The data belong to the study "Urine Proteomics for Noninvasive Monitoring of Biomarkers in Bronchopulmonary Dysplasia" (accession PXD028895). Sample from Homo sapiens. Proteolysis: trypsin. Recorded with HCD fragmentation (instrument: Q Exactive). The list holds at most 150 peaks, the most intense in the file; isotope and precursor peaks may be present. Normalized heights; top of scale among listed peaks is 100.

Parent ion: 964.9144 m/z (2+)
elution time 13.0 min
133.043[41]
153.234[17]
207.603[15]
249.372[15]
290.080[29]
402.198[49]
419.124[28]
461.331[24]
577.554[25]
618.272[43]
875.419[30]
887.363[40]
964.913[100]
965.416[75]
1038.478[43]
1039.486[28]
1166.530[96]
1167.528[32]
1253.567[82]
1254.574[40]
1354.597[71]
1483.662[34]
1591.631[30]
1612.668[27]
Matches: {"GVC[Carbamidomethyl]EETSGAYEKTDTD[Dehydrated]GK": 0.65, "GVC[Carbamidomethyl]EETSGAYEKTDT[Dehydrated]DGK": 0.20}
Positional isomers that this scan does not fully resolve.
Source protein: Protein AMBP (AMBP, P02760) | Residues: 89-106
Fragment assignments, taking the likeliest candidate: 133.04 imm. C(cam), 290.08 internal C[Carbamidomethyl]E, 402.20 y4, 419.12 internal C[Carbamidomethyl]EE, 618.27 y6, 875.42 y8, 964.91 prec++, 965.42 prec++ 13C, 1038.48 y9, 1039.49 y9 13C, 1166.53 y11, 1167.53 y11 13C, 1253.57 y12, 1254.57 y12 13C, 1354.60 y13, 1483.66 y14, 1612.67 y15